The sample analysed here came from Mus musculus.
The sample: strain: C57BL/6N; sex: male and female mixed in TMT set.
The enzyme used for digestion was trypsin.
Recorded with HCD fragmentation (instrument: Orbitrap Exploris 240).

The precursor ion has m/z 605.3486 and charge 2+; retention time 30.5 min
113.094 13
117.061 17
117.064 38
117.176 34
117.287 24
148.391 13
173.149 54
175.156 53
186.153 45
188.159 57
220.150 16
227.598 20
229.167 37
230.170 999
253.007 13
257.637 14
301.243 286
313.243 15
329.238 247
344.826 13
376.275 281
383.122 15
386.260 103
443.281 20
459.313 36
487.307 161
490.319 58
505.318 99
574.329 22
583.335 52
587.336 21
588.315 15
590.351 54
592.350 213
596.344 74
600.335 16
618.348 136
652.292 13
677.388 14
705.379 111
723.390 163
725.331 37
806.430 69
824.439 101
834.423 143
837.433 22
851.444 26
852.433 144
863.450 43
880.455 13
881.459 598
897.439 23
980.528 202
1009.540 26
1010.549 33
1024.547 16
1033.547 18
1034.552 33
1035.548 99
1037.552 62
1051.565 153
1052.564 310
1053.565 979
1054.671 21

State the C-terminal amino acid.
Lysine, K.

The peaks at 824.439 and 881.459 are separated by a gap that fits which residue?
That is a gap of 57.020, so it matches glycine (G) (residue mass 57.021).

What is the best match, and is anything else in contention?
[TMT6plex]-VGTMSEK[TMT6plex] [99%]

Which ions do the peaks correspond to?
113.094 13 n/a
117.061 17 n/a
117.064 38 n/a
117.176 34 n/a
117.287 24 n/a
148.391 13 n/a
173.149 54 n/a
175.156 53 n/a
186.153 45 n/a
188.159 57 n/a
220.150 16 n/a
227.598 20 n/a
229.167 37 n/a
230.170 999 cleaved tag
253.007 13 n/a
257.637 14 n/a
301.243 286 a1
313.243 15 n/a
329.238 247 b1
344.826 13 n/a
376.275 281 y1
383.122 15 n/a
386.260 103 b2
443.281 20 n/a
459.313 36 a3
487.307 161 b3
490.319 58 n/a
505.318 99 y2
574.329 22 n/a
583.335 52 n/a
587.336 21 n/a
588.315 15 n/a
590.351 54 a4
592.350 213 y3
596.344 74 precursor-18^2
600.335 16 b4-18
618.348 136 b4
652.292 13 n/a
677.388 14 a5
705.379 111 b5
723.390 163 y4
725.331 37 n/a
806.430 69 y5-18
824.439 101 y5
834.423 143 b6
837.433 22 n/a
851.444 26 n/a
852.433 144 n/a
863.450 43 y6-18
880.455 13 n/a
881.459 598 y6
897.439 23 n/a
980.528 202 n/a
1009.540 26 n/a
1010.549 33 n/a
1024.547 16 n/a
1033.547 18 n/a
1034.552 33 n/a
1035.548 99 n/a
1037.552 62 n/a
1051.565 153 n/a
1052.564 310 n/a
1053.565 979 n/a
1054.671 21 n/a

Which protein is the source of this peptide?
Four and a half LIM domains protein 1 (Fhl1, A2AEX6), residues 27 to 33.